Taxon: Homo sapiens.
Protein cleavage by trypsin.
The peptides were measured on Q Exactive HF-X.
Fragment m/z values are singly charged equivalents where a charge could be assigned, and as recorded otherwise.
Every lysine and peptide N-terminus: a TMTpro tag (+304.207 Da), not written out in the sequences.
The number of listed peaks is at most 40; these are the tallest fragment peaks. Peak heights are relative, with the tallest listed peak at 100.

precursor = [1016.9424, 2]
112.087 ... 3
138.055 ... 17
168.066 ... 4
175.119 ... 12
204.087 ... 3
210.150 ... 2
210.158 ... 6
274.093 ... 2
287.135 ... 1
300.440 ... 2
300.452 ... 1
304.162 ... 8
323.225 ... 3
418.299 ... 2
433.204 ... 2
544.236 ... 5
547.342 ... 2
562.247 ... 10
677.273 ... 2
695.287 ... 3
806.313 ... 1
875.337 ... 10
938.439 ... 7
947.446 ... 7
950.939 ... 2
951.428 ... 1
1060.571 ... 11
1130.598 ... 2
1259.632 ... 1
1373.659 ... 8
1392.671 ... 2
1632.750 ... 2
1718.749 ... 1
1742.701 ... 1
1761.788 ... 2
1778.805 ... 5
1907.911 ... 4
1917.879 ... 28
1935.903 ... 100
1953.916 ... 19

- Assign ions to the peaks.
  [(175.119, "y1 +R"), (304.162, "y2 +E"), (433.204, "y3 +E"), (562.247, "y4 +E"), (677.273, "y5 +D"), (806.313, "y6 +E"), (418.299, "b1 +L"), (547.342, "b2 +E"), (1060.571, "b7"), (287.135, "y2-NH3"), (544.236, "y4-H2O"), (875.337, "y7-H3PO4"), (1373.659, "b10-H3PO4"), (112.087, "immonium R-NH3")]

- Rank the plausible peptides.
  LEGGRQDS(+79.97)EDEEER
Confidence in the match: firm

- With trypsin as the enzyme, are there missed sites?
  Cleavage was missed after R5, for a total of 1.

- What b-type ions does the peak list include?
  b1, b2 and b7.

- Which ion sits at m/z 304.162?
  For m/z 304.162, the assignment is y2: the last 2 residues (ER), charge 1+.

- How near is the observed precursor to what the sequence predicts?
  Referenced to the computed m/z of 1016.9426, the error is -0.2 ppm.